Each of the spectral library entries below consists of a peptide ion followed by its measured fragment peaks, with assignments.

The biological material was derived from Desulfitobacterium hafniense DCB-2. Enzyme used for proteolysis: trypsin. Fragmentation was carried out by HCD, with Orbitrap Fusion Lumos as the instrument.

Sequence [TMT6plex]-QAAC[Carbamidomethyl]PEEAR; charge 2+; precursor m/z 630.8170
(115.087, 13)
(116.071, 11)
(133.044, 13) (C(cam) immonium)
(158.093, 23) (y1-NH3)
(173.150, 12)
(175.120, 73) (y1)
(178.249, 63)
(178.256, 52)
(188.161, 13)
(199.108, 16) (int. PE-CO)
(227.103, 18) (int. PE)
(229.131, 20) (y2-NH3)
(230.171, 50) (tag ion)
(246.157, 99) (y2)
(330.235, 19) (a1)
(330.671, 11)
(356.146, 23) (int. PEE)
(358.231, 58) (b1)
(362.293, 11)
(375.200, 27) (y3)
(427.185, 11) (int. PEEA)
(429.269, 46) (b2)
(448.660, 11)
(500.306, 72) (b3)
(584.269, 19) (y5-NH3)
(601.296, 16) (y5)
(660.336, 87) (b4)
(761.327, 16) (y6)
(832.364, 22) (y7)
(886.433, 17) (b6)
(903.401, 53) (y8)
(1015.475, 25) (b7)
(1031.463, 30)
(1085.473, 14)
(1102.496, 55)
(1103.496, 63)
(1105.508, 69)
(1106.505, 100)
(1203.665, 12)
(1265.151, 14)
Reliability: firm

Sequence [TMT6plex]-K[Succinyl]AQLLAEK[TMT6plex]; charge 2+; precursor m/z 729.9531
(110.072, 60)
(136.076, 8)
(178.251, 43)
(178.258, 10)
(188.160, 9)
(212.104, 8)
(230.171, 100) (tag ion)
(253.095, 10)
(258.145, 9)
(369.710, 16)
(371.702, 15)
(376.277, 41) (y1)
(377.706, 9)
(433.298, 8)
(447.316, 13)
(457.299, 9)
(458.283, 20) (b1)
(473.256, 9)
(505.320, 9) (y2)
(529.320, 16) (b2)
(574.305, 14)
(576.358, 13) (y3)
(592.299, 11)
(617.350, 11)
(645.343, 44)
(657.379, 28) (b3)
(679.944, 15)
(685.412, 9)
(691.365, 18)
(742.469, 9) (a4)
(770.461, 16) (b4)
(802.527, 10) (y5)
(841.464, 12)
(883.549, 18) (b5)
(912.499, 18)
(928.506, 10)
(1001.625, 12) (y7)
(1300.774, 10)
(1301.770, 26)
(1304.780, 11)
Reliability: good